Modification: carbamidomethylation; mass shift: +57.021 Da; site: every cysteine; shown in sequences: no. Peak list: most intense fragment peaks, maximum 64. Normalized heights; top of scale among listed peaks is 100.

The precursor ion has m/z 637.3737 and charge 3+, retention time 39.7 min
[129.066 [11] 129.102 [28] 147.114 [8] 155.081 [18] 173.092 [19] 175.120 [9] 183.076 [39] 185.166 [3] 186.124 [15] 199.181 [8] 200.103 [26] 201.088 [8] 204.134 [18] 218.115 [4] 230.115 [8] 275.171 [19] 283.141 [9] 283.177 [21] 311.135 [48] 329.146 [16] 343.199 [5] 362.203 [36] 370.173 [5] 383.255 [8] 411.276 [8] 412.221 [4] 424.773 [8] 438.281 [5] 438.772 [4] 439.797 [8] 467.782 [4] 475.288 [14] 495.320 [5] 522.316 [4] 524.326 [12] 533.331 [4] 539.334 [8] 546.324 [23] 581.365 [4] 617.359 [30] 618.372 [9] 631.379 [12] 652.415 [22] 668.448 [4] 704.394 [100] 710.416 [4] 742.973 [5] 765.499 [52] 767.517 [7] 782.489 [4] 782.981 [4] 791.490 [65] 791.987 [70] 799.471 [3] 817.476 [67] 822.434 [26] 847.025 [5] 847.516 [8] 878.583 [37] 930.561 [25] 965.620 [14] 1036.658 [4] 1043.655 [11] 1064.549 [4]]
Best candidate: EAQPGKKQLLLSAALSAGK
Match confidence: 99%
Alternatives: none in contention
Mods: none
Elemental formula: C84H148N24O26
Theoretical neutral mass: 1909.0997 Da
Precursor error: -0.2 ppm
Bonds covered: 14 of 18
Source protein: Chitinase-3-like protein 1 (CHI3L1, P36222)
Organism: Homo sapiens
Stretches of unproven order: E1-A2, G5-Q8
Peak labels:
[129.066 [11] [internal-AG] 129.102 [28] [y1-H2O] 147.114 [8] [y1] 155.081 [18] [internal-PG] 173.092 [19] [a2] 175.120 [9] [?] 183.076 [39] [b2-H2O] 185.166 [3] [?] 186.124 [15] [y2-H2O] 199.181 [8] [?] 200.103 [26] [internal-AQ] 201.088 [8] [b2] 204.134 [18] [y2] 218.115 [4] [?] 230.115 [8] [internal-SAA] 275.171 [19] [y3] 283.141 [9] [internal-QPG] 283.177 [21] [internal-PGK] 311.135 [48] [b3-H2O] 329.146 [16] [b3] 343.199 [5] [internal-LSAA] 362.203 [36] [y4] 370.173 [5] [?] 383.255 [8] [?] 411.276 [8] [?] 412.221 [4] [?] 424.773 [8] [?] 438.281 [5] [?] 438.772 [4] [?] 439.797 [8] [?] 467.782 [4] [?] 475.288 [14] [y5] 495.320 [5] [?] 522.316 [4] [?] 524.326 [12] [?] 533.331 [4] [?] 539.334 [8] [internal-PGKKQ] 546.324 [23] [y6] 581.365 [4] [?] 617.359 [30] [y7] 618.372 [9] [?] 631.379 [12] [precursor-H2O+++] 652.415 [22] [internal-PGKKQL] 668.448 [4] [?] 704.394 [100] [y8] 710.416 [4] [?] 742.973 [5] [y15++] 765.499 [52] [?] 767.517 [7] [?] 782.489 [4] [y16-H2O++] 782.981 [4] [y16-NH3++] 791.490 [65] [y16++] 791.987 [70] [y16++ isotope] 799.471 [3] [y9-H2O] 817.476 [67] [y9] 822.434 [26] [?] 847.025 [5] [?] 847.516 [8] [?] 878.583 [37] [?] 930.561 [25] [y10] 965.620 [14] [?] 1036.658 [4] [?] 1043.655 [11] [y11] 1064.549 [4] [?]]

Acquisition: Sample from Homo sapiens. Enzyme: trypsin. Spectra were acquired by HCD fragmentation.